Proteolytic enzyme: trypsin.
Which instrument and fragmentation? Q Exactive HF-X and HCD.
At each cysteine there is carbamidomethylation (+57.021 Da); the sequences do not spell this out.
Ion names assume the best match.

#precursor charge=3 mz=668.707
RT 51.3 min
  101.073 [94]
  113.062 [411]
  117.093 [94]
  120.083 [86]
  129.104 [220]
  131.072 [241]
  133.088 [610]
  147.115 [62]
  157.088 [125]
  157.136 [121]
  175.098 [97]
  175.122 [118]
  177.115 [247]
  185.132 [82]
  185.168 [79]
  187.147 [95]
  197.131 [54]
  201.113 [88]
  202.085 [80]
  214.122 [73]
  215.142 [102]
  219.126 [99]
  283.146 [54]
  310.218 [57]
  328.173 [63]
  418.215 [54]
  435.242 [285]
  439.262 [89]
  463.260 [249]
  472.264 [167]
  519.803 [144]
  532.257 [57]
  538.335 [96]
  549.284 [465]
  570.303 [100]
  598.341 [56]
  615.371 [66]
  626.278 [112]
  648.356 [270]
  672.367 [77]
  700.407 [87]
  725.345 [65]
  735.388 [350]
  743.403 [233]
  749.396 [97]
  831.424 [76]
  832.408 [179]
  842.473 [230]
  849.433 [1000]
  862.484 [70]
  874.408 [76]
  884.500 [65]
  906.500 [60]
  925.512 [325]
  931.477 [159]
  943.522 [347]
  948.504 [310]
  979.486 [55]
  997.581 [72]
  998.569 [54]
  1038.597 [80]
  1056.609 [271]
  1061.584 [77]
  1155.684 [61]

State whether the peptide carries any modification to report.
The answer is no.

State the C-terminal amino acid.
That is arginine (R).

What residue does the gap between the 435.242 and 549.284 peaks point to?
The observed gap, 114.042, agrees with the residue mass of asparagine (N), 114.043.

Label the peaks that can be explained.
175.122 [y1], 435.242 [y3], 549.284 [y4], 648.356 [y5], 735.388 [y6], 849.433 [y7], 948.504 [y8], 1061.584 [y9], 672.367 [b6], 743.403 [b7], 842.473 [b8], 943.522 [b9], 472.264 [b9++], 1056.609 [b10], 1155.684 [b11], 418.215 [y3-NH3], 532.257 [y4-NH3], 831.424 [y7-H2O], 832.408 [y7-NH3], 931.477 [y8-NH3], 328.173 [b6-NH3++], 925.512 [b9-H2O], 463.260 [b9-H2O++], 1038.597 [b10-H2O], 519.803 [b10-H2O++], 906.500 [b17-H2O++], 157.136 [internal LA-CO], 185.132 [internal LA], 187.147 [internal TL-CO], 197.131 [internal TL-H2O], 202.085 [internal NS], 214.122 [internal VN], 215.142 [internal TL]

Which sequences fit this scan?
#1 KLAETEAVTLVNSVNPYR	99%

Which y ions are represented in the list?
y1, y3, y4, y5, y6, y7, y8 and y9.

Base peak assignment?
The annotation at m/z 849.433 is y7, which stands for the last 7 residues (NSVNPYR), charge 1+.

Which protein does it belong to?
Threonine synthase (CKN69_07980, A0A7Z8G589, Carnobacterium divergens), residues 141 to 158 (other genes whose proteins hold it: 1).